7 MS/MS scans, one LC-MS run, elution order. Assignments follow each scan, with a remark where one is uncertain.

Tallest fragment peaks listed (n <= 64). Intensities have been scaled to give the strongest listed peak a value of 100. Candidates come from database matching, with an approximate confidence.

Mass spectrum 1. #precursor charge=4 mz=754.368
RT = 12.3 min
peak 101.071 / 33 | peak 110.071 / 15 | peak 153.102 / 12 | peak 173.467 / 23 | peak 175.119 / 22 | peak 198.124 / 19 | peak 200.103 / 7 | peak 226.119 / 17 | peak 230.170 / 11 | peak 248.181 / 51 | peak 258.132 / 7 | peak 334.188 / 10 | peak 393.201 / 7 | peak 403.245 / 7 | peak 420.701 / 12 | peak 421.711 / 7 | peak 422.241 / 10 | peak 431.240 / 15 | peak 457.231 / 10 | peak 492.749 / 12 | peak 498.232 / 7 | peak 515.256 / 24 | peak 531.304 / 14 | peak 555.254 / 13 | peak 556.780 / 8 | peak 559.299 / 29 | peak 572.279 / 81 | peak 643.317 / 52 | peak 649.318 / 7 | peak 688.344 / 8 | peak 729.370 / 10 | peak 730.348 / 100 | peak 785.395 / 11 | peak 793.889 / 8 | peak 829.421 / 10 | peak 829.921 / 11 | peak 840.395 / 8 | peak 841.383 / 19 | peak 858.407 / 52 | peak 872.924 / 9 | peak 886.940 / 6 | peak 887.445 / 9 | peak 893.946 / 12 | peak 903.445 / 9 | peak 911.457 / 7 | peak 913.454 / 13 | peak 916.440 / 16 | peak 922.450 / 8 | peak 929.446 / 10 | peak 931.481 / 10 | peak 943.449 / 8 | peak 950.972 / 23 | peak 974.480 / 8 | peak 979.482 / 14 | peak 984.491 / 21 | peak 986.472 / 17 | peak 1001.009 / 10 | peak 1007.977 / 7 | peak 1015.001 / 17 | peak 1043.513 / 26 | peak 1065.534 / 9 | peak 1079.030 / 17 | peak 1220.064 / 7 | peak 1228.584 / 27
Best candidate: (+229.16)-APPVH(+57.02)PDAAAQASSAEGGQGAQSAGPNER
How sure: doubtful
Not ruled out: (+229.16)-APPVHPD(+57.02)AAAQASSAEGGQGAQSAGPNER (doubtful)
Interpreted peaks, assuming the first: 175.12: y1, 515.26: y4, 258.13: y4++, 572.28: y5, 643.32: y6, 730.35: y7, 858.41: y8, 929.45: y9, 986.47: y10, 829.42: b15++, 893.95: b16++, 950.97: b18++, 1015.00: b19++, 1043.51: b20++, 1079.03: b21++, 498.23: y4-NH3, 555.25: y5-NH3, 840.40: y8-H2O, 841.38: y8-NH3, 420.70: y8-H2O++, 785.40: b14-NH3++, 913.45: b17-H2O++, 200.10: internal AQ, 226.12: internal AGP, 101.07: immonium Q, 110.07: immonium H, 230.17: tag ion, 829.92: b15++ isotope

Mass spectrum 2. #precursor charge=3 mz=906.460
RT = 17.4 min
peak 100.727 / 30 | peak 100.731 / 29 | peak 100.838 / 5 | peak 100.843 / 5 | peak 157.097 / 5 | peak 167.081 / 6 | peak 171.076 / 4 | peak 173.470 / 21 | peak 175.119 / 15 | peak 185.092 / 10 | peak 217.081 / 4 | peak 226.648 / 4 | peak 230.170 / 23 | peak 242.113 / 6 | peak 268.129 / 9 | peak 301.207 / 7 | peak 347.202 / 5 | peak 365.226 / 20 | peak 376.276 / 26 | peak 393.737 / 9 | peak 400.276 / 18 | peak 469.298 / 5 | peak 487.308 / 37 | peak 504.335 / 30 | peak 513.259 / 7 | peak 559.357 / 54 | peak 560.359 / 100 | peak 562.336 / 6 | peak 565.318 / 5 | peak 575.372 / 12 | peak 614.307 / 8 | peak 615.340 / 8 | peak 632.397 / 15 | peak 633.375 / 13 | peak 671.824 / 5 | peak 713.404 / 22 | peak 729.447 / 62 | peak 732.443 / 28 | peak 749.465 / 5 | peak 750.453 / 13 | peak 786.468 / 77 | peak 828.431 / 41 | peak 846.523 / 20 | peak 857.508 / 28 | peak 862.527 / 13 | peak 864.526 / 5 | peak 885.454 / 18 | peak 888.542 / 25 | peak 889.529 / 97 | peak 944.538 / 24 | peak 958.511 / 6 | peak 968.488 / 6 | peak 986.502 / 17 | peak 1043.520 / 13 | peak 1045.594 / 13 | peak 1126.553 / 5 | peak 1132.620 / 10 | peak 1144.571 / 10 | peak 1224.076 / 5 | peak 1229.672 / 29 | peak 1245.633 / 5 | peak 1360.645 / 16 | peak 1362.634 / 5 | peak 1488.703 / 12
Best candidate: (+229.16)-AVSPEN(+0.98)GTGTTDQPSTSAGPGAQK(+229.16)
How sure: confident
PTMs: a TMT 6/10/11-plex tag on the N-terminus, deamidation on N6 and a TMT 6/10/11-plex tag on K24; Explained intensity: 54%
Interpreted peaks: 376.28: y1, 504.34: y2, 575.37: y3, 632.40: y4, 729.45: y5, 365.23: y5++, 786.47: y6, 393.74: y6++, 857.51: y7, 944.54: y8, 1045.59: y9, 1132.62: y10, 1229.67: y11, 615.34: y11++, 301.21: b1, 400.28: b2, 487.31: b3, 713.40: b5, 828.43: b6, 885.45: b7, 986.50: b8, 1043.52: b9, 1144.57: b10, 1360.65: b12, 1488.70: b13, 469.30: b3-H2O, 968.49: b8-H2O, 1126.55: b10-H2O, 958.51: a8, 157.10: internal SP-CO, 167.08: internal SP-H2O, 185.09: internal SP, 217.08: internal TD, 230.17: tag ion

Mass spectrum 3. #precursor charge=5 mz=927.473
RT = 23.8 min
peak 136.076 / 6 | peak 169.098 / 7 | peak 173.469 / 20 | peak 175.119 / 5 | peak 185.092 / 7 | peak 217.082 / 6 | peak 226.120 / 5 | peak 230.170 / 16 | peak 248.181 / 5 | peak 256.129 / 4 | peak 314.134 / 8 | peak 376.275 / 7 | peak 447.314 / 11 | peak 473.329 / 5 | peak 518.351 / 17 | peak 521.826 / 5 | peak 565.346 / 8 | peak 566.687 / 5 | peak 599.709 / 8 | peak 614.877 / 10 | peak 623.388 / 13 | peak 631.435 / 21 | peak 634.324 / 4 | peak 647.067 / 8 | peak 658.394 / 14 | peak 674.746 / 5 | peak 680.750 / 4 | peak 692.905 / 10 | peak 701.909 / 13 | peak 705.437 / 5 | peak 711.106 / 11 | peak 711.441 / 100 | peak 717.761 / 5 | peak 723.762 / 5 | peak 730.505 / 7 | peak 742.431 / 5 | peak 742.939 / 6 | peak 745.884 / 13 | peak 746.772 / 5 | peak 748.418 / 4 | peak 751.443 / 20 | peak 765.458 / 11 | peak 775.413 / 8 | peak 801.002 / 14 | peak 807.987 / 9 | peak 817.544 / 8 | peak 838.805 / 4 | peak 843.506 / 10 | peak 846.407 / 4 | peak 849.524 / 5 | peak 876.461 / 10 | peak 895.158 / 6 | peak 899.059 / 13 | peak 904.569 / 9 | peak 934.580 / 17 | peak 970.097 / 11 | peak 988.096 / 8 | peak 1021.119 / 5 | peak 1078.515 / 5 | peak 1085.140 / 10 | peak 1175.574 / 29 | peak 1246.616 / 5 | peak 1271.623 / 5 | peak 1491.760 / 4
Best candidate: (+229.16)-K(+229.16)STK(+229.16)PIEEPVAATESEESESPTDPSAAPSDTPSMALTR isolated at M+2
How sure: fairly confident
PTMs: a TMT 6/10/11-plex tag on the N-terminus, a TMT 6/10/11-plex tag on K1 and a TMT 6/10/11-plex tag on K4; Explained intensity: 32%
Interpreted peaks: 175.12: y1, 775.41: y7, 876.46: y8, 1078.52: y10, 1175.57: y11, 1246.62: y12, 801.00: b8++, 849.52: b9++, 566.69: b9+++, 899.06: b10++, 599.71: b10+++, 934.58: b11++, 623.39: b11+++, 970.10: b12++, 647.07: b12+++, 680.75: b13+++, 1085.14: b14++, 723.76: b14+++, 838.81: b17+++, 256.13: internal PSA, 314.13: internal ESP, 230.17: tag ion

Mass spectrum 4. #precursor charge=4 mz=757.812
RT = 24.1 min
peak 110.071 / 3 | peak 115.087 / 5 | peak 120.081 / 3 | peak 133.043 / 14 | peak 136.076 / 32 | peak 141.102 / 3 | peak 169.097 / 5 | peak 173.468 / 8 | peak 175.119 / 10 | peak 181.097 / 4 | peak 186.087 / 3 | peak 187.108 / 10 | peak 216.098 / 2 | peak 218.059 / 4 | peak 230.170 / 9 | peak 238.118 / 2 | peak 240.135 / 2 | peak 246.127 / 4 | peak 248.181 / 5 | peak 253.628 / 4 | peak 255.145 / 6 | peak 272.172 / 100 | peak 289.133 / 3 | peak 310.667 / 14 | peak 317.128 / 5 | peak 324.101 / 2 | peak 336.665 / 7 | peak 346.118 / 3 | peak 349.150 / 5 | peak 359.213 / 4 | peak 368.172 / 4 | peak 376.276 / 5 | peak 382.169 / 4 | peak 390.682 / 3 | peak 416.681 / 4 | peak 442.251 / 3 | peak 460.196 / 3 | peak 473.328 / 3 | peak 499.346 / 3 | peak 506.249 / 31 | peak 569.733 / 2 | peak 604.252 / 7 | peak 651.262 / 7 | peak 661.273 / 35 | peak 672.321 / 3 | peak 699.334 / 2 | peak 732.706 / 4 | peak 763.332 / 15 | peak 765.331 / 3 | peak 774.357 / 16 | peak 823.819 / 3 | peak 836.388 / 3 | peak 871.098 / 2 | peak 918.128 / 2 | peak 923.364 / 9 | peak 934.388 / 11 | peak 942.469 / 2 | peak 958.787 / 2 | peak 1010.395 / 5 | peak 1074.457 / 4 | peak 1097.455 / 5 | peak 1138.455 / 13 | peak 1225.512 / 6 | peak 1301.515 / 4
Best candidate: (+229.16)-EM(+15.99)PC(+57.02)C(+57.02)SQYGQC(+57.02)GVGAYC(+57.02)LGGC(+57.02)DPR isolated at M+1
How sure: confident
PTMs: a TMT 6/10/11-plex tag on the N-terminus, oxidation on M2, carbamidomethylation on C4, carbamidomethylation on C5, carbamidomethylation on C11, carbamidomethylation on C17 and carbamidomethylation on C21; Explained intensity: 71%
Interpreted peaks: 175.12: y1, 272.17: y2, 604.25: y5, 661.27: y6, 774.36: y7, 934.39: y8, 1097.46: y9, 1225.51: y11, 359.21: b1, 506.25: b2, 763.33: b4, 923.36: b5, 1010.40: b6, 1138.46: b7, 1301.52: b8, 255.15: y2-NH3, 442.25: b2-CH4SO, 699.33: b4-CH4SO, 1074.46: b7-CH4SO, 186.09: internal GQ, 216.10: internal SQ, 218.06: internal C(+57.02)G, 317.13: internal C(+57.02)GV, 324.10: internal YC(+57.02), 346.12: internal GQC(+57.02), 349.15: internal QYG, 133.04: immonium C(cam), 136.08: immonium Y, 230.17: tag ion

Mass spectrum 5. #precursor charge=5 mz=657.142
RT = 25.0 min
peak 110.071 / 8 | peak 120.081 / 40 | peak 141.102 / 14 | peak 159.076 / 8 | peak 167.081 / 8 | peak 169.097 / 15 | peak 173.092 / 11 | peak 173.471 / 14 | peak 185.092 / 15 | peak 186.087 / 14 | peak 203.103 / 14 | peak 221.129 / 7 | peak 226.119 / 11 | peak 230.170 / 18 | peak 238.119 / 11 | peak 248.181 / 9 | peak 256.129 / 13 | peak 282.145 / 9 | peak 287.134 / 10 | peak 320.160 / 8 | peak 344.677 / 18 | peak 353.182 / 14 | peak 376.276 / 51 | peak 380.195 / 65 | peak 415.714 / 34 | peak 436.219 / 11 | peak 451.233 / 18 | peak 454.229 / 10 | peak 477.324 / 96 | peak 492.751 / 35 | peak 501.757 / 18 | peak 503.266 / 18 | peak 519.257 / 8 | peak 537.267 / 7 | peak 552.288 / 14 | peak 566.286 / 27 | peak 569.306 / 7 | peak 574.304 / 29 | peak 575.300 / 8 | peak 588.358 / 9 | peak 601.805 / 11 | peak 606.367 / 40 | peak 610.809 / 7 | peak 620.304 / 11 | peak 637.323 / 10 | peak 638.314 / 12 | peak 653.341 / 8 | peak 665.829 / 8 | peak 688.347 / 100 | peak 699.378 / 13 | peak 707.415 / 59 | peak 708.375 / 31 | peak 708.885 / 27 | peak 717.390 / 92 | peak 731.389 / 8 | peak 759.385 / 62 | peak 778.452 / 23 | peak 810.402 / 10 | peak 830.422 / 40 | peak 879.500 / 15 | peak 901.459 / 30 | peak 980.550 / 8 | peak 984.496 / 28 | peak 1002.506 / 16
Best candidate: (+229.16)-EGSANAAATFAATTGQPAPPSATTTATETK(+229.16) isolated at M+2
How sure: fairly confident
PTMs: a TMT 6/10/11-plex tag on the N-terminus and a TMT 6/10/11-plex tag on K30; Explained intensity: 68%
Interpreted peaks: 376.28: y1, 477.32: y2, 606.37: y3, 707.42: y4, 778.45: y5, 879.50: y6, 980.55: y7, 717.39: y12++, 503.27: b3, 574.30: b4, 688.35: b5, 759.39: b6, 830.42: b7, 901.46: b8, 1002.51: b9, 588.36: y3-H2O, 984.50: b9-H2O, 731.39: a6, 653.34: prec-NH3^5, 141.10: internal PA-CO, 159.08: internal SA, 167.08: internal PS-H2O, 169.10: internal PA, 173.09: internal AT, 185.09: internal PS, 186.09: internal AN, 203.10: internal TT, 226.12: internal QP, 238.12: internal PSA-H2O, 256.13: internal PSA, 282.15: internal PPS, 287.13: internal TGQ, 320.16: internal ATF, 353.18: internal APPS, 454.23: internal PPSAT, 120.08: immonium F, 230.17: tag ion

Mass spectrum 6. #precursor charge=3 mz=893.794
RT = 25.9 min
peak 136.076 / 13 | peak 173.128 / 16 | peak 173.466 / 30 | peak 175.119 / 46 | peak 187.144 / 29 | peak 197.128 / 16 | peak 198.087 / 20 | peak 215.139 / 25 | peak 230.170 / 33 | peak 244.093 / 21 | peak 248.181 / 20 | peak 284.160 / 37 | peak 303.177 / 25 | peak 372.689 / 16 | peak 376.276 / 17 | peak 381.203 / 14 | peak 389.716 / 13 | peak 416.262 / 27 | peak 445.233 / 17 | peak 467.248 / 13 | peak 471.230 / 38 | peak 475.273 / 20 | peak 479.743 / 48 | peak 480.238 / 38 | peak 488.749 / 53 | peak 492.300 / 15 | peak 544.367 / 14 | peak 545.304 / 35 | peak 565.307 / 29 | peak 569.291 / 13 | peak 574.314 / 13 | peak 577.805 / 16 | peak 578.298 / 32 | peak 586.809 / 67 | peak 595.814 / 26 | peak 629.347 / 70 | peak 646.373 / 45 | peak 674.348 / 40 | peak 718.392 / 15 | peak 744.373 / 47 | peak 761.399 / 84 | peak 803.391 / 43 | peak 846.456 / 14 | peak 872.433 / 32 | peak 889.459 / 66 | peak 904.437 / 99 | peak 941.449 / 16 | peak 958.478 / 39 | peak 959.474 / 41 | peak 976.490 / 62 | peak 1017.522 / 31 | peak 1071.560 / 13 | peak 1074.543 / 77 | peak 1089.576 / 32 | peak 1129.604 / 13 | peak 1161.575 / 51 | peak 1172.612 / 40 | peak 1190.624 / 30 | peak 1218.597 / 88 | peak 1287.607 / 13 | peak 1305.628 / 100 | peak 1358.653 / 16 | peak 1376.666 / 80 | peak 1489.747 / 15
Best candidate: (+229.16)-AFPEATSLTRAGFQFAFDTVDR isolated at M+3
How sure: tentative
Not ruled out: (+229.16)-DQPRSFETTSARLDQLM(+15.99)SPVR (doubtful)
Interpreted peaks, assuming the first: 175.12: y1, 872.43: y15++, 846.46: b6, 1129.60: b9-H2O, 230.17: tag ion

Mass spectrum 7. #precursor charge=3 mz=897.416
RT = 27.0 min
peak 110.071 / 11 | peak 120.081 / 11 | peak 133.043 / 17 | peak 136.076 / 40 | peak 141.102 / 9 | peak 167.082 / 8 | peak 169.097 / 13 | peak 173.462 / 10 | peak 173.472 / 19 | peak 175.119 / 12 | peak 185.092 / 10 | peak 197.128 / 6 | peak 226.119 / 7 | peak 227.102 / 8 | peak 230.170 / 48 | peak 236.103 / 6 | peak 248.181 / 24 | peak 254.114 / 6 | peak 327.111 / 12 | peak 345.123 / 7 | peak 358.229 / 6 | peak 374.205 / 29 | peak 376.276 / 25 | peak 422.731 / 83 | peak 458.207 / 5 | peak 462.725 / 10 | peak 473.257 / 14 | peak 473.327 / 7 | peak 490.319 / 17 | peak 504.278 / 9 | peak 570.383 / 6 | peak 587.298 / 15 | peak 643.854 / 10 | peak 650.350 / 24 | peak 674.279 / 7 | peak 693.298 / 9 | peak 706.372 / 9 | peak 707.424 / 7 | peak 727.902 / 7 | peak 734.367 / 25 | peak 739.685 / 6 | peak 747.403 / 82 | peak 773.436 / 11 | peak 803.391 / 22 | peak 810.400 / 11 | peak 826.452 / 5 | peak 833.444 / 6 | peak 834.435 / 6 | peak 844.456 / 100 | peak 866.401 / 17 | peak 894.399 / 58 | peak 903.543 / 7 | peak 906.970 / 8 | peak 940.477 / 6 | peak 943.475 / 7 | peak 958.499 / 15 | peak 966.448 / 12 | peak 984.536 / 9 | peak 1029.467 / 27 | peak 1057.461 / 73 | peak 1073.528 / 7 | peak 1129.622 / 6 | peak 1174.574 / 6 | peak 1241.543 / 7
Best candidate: (+229.16)-QDNFC(+57.02)YPSC(+57.02)LTDNPPC(+57.02)NK(+229.16) isolated at M+2
How sure: confident
PTMs: a TMT 6/10/11-plex tag on the N-terminus, carbamidomethylation on C5, carbamidomethylation on C9, carbamidomethylation on C16 and a TMT 6/10/11-plex tag on K18; Explained intensity: 72%
Interpreted peaks: 376.28: y1, 490.32: y2, 650.35: y3, 747.40: y4, 374.21: y4++, 844.46: y5, 422.73: y5++, 958.50: y6, 1073.53: y7, 1174.57: y8, 358.23: b1, 473.26: b2, 587.30: b3, 734.37: b4, 894.40: b5, 1057.46: b6, 1241.54: b8, 706.37: a4, 866.40: a5, 1029.47: a6, 167.08: internal PS-H2O, 185.09: internal PS, 327.11: internal PSC(+57.02)-H2O, 345.12: internal PSC(+57.02), 458.21: internal PSC(+57.02)L, 674.28: internal PSC(+57.02)LTD, 120.08: immonium F, 133.04: immonium C(cam), 136.08: immonium Y, 230.17: tag ion

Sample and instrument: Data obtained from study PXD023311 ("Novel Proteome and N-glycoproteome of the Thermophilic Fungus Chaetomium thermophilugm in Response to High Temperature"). This sample is of Thermochaetoides thermophila origin. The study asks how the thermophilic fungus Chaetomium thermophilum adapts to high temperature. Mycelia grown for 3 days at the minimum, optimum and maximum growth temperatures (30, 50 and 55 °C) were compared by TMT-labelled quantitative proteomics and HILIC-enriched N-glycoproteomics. Mycelium ground in liquid nitrogen, phenol extraction, trypsin digestion, TMT-10plex labelling, high-pH reversed-phase fractionation; HILIC glycopeptide enrichment with PNGase F deglycosylation; nanoLC-MS/MS data-dependent acquisition on Orbitrap. Conditions of this sample: strain: CGMCC 3.17990; material: mycelium; medium: CCM medium; time: 3 days growth; temperature: 30, 50 and 55 °C mixed in one TMT set; fraction: 2. The digest was prepared with trypsin. Instrument: Q Exactive Plus, HCD.